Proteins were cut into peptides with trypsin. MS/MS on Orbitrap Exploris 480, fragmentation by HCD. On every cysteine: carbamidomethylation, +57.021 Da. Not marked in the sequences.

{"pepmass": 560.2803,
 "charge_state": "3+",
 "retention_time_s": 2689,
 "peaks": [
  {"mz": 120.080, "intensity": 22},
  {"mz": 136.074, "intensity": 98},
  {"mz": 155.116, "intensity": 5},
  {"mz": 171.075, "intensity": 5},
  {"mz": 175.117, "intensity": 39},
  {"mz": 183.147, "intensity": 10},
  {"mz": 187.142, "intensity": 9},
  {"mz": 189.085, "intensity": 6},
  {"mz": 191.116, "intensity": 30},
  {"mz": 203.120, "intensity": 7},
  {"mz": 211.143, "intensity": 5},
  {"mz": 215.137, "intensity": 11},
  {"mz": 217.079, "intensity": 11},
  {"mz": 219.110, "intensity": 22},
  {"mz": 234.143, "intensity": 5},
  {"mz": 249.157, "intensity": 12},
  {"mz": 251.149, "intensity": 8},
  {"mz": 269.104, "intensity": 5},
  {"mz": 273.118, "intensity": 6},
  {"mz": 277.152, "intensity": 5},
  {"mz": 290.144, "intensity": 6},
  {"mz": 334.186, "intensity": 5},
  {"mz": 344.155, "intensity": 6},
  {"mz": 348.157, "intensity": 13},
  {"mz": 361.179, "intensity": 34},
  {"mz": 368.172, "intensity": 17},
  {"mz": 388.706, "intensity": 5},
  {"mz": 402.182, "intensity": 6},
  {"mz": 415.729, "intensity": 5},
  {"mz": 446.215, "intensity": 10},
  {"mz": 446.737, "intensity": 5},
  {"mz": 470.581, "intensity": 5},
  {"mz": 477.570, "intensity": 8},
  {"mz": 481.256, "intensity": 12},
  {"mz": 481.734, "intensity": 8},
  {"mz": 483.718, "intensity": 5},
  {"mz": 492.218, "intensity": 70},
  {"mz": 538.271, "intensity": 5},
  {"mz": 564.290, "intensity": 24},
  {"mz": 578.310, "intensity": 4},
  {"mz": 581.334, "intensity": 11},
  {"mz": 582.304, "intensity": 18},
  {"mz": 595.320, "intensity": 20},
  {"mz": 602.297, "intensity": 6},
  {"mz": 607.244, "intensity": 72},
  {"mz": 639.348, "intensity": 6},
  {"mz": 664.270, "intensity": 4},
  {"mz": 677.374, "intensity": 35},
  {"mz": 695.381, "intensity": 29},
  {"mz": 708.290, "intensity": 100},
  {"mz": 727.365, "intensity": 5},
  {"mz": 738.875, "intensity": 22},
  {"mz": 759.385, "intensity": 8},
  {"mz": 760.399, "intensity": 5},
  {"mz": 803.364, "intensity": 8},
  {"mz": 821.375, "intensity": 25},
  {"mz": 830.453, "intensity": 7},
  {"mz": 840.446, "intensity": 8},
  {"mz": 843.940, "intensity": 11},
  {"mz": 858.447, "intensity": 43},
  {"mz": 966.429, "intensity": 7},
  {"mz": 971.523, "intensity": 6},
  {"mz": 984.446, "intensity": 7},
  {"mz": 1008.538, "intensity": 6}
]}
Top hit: VMHLTIYLTDMADR
Confidence: confident
Theoretical neutral mass: 1677.8218 Da
Precursor error: -1.7 ppm
Matched intensity: 72%
Backbone bonds with an ion: 11 of 13
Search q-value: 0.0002
Precursor neutral mass: 1677.819 Da
Residues the ladder does not order: V1-H3
What each peak is:
y6: 708.29
Y immonium: 136.07
y5: 607.24
y4: 492.22
b7: 858.45
y1: 175.12
b6-H2O: 677.37
y3: 361.18
b6: 695.38
y7: 821.38
b5-H2O: 564.29
b5: 582.30
b3: 368.17
IY-CO internal: 249.16
b4: 481.26
TD internal: 217.08
LT internal: 215.14
LT-CO internal: 187.14
HL internal: 251.15
y7-H2O: 803.36
y8-H2O: 966.43
a2: 203.12
a7: 830.45
y8: 984.45
b8: 971.52
y2: 290.14
y3-NH3: 344.16
TD-CO internal: 189.09
y2-NH3: 273.12
y7-H2O^2+: 402.18
IY internal: 277.15
MH internal: 269.10
y8-H2O^2+: 483.72